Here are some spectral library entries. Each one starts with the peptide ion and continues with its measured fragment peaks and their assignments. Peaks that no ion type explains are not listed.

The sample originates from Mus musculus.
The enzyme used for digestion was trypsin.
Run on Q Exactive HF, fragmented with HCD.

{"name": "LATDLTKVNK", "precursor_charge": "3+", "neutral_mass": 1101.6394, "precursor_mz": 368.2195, "ms2": [[147.113, 100, "y1"], [157.134, 84, "a2"], [817.482, 66, "y7"], [261.157, 54, "y2"], [459.764, 46, "y8(2+)"], [702.451, 45, "y6"], [185.129, 36, "b2"], [409.242, 34, "y7(2+)"], [270.110, 33, "int. ATD-H2O"], [351.730, 32, "y6(2+)"], [495.786, 27, "y9(2+)+i"], [488.320, 26, "y4"], [495.284, 25, "y9(2+)"], [360.225, 23, "y3"], [451.260, 23, "y8-NH3(2+)"], [450.760, 18, "y8-H2O(2+)"], [288.121, 16, "int. ATD"], [486.278, 15, "y9-H2O(2+)"]]}
How sure: 99%

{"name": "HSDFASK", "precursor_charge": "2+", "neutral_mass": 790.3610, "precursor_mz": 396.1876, "ms2": [[234.145, 100, "y2"], [654.309, 90, "y6"], [147.113, 89, "y1"], [487.193, 70, "b4"], [558.231, 66, "b5"], [225.098, 64, "b2"], [387.182, 58, "prec-H2O(2+)"], [340.125, 49, "b3"], [216.134, 38, "y2-H2O"], [452.251, 32, "y4"], [350.135, 31, "int. SDF"], [627.254, 27, "b6-H2O"], [530.236, 26, "a5"], [305.182, 25, "y3"], [459.198, 23, "a4"], [645.263, 23, "b6"], [540.221, 21, "b5-H2O"], [567.278, 18, "y5"], [322.114, 14, "b3-H2O"], [197.103, 14, "a2"], [636.298, 9, "y6-H2O"], [617.267, 8, "a6"], [469.183, 8, "b4-H2O"], [217.117, 5, "y2-NH3"], [207.087, 5, "b2-H2O"], [263.102, 5, "int. DF"], [287.172, 5, "y3-H2O"], [235.109, 4, "int. DF-CO"], [219.112, 4, "int. FA"], [159.077, 4, "int. AS"]]}
How sure: 99%

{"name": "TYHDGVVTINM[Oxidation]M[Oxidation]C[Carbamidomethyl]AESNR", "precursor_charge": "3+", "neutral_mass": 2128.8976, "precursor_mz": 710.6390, "ms2": [[736.305, 100, "y6"], [673.293, 62, "b6"], [576.274, 59, "y5"], [855.401, 51, "b8-H2O"], [772.363, 49, "b7"], [376.194, 49, "y3"], [505.237, 46, "y4"], [873.411, 40, "b8"], [883.339, 38, "y7"], [175.119, 32, "y1"], [819.343, 30, "y7-CH4SO"], [645.295, 25, "a6"], [402.176, 24, "b3"], [1144.426, 22, "y9"], [515.690, 18, "y8(2+)"], [574.233, 18, "b5"], [968.489, 16, "b9-H2O"], [237.123, 16, "a2"], [1100.542, 15, "b10"], [624.295, 14, "b11(2+)"], [966.372, 14, "y8-CH4SO"], [262.086, 14, "int. NM[Oxidation]"], [517.206, 13, "b4"], [986.499, 13, "b9"], [409.183, 11, "int. HDGV"], [1030.379, 11, "y8"], [572.712, 11, "y9(2+)"], [540.717, 8, "y9-CH4SO(2+)"]]}
How sure: 99%

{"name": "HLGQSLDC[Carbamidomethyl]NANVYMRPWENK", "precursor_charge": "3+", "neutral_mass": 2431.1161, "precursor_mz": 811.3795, "ms2": [[251.150, 100, "b2"], [223.155, 85, "a2"], [1123.536, 62, "y8"], [751.374, 35, "b7"], [1336.648, 29, "y10"], [261.156, 28, "y2"], [1091.510, 24, "y18(2+)"], [960.467, 23, "y7"], [1222.602, 23, "y9"], [548.746, 23, "b10(2+)"], [636.348, 20, "b6"], [1025.443, 19, "b9"], [147.113, 17, "y1"], [673.333, 17, "y5"], [1210.544, 16, "b11"], [523.261, 15, "b5"], [1096.489, 15, "b10"], [911.407, 15, "b8"], [1106.508, 15, "y8-NH3"], [829.436, 14, "y6"], [436.233, 14, "b4"], [1148.539, 13, "y19(2+)+i"], [805.702, 12, "prec-NH3(3+)"], [186.088, 11, "int. GQ"], [1407.683, 11, "y11"], [1319.637, 10, "y10-NH3"], [308.172, 9, "b3"], [655.314, 9, "b12(2+)"], [1082.990, 9, "y18-NH3(2+)"], [376.190, 9, "b7(2+)"], [1139.536, 9, "y19-NH3(2+)"], [1086.500, 9, "b18(2+)"], [1148.041, 8, "y19(2+)"], [880.407, 8, "b15(2+)"], [244.130, 7, "y2-NH3"], [290.162, 7, "b3-H2O"], [1143.520, 7, "b19(2+)"], [275.082, 7, "int. C[Carbamidomethyl]N"], [998.961, 7, "y16(2+)"], [273.120, 7, "int. GQS"], [1521.720, 7, "y12"], [562.274, 7, "y8(2+)"], [898.903, 6, "y14(2+)"]]}
How sure: 99%